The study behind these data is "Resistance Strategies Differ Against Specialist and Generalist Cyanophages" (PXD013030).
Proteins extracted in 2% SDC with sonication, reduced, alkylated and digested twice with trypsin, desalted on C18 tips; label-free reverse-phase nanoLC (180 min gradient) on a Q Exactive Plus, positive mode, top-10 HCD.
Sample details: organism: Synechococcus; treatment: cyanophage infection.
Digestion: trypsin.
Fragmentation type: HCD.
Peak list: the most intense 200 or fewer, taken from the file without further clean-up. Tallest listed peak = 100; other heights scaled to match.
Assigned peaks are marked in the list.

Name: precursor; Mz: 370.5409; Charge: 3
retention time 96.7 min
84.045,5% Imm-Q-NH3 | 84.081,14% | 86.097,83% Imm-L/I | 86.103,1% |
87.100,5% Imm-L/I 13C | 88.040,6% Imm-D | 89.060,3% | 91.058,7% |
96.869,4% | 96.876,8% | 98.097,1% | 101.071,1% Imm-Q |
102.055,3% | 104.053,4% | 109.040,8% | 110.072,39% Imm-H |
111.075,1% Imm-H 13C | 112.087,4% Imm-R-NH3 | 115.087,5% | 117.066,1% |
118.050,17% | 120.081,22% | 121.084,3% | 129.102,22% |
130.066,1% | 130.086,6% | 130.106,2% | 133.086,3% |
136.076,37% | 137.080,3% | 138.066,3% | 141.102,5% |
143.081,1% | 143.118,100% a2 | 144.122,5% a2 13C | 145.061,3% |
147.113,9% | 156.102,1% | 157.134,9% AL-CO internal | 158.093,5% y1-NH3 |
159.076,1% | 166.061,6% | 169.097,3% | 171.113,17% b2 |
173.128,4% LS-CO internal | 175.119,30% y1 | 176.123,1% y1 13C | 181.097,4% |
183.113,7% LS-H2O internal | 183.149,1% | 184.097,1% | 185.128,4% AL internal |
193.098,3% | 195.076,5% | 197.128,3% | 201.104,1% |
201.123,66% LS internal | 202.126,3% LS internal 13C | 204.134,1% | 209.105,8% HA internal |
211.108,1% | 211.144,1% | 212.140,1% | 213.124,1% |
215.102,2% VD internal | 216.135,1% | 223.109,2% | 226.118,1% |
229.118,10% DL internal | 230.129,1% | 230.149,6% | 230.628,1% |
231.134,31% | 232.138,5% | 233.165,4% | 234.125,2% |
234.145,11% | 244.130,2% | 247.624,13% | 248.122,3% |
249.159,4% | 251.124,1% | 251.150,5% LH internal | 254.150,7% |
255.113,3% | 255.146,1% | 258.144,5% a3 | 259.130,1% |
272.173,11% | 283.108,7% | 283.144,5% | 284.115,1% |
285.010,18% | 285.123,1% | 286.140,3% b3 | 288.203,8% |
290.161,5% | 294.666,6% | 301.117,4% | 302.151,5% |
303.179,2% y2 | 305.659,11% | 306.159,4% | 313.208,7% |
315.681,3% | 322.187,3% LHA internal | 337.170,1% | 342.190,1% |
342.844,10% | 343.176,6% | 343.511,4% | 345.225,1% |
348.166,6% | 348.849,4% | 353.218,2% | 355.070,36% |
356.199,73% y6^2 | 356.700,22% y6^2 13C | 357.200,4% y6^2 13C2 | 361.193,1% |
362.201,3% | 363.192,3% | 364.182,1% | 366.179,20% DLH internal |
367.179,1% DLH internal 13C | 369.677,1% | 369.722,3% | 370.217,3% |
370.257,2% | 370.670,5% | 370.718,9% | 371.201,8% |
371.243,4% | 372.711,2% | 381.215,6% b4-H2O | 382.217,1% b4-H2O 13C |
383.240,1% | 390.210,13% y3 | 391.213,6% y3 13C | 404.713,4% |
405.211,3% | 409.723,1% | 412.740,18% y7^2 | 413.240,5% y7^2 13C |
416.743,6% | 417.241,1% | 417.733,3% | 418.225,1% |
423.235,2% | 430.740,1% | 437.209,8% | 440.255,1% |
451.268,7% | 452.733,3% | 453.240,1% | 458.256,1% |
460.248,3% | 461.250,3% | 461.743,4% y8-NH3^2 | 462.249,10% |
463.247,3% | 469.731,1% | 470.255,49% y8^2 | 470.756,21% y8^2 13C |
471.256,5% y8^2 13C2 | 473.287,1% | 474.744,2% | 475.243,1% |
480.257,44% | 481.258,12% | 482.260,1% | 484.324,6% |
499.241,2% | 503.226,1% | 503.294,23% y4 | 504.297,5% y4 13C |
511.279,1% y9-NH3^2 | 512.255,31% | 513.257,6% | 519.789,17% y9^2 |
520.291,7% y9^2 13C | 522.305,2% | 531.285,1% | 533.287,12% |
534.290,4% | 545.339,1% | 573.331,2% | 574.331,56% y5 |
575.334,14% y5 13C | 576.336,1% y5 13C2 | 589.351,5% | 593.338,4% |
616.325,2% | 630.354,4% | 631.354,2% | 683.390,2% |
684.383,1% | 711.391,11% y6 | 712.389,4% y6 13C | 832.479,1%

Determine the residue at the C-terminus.
Residue: arginine (R).

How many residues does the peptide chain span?
The peptide is 10 residues long.

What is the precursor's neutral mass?
M = (m/z − 1.00728) × 3 = 1108.601 Da.

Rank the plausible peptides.
  AVDLHALSQR, probability 0.99

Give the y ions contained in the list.
y1, y2, y3, y4, y5, y6, y7, y8 and y9.

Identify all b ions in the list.
b2 and b3.

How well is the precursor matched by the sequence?
Taking 370.5402 as the calculated m/z, the error equals +1.8 ppm.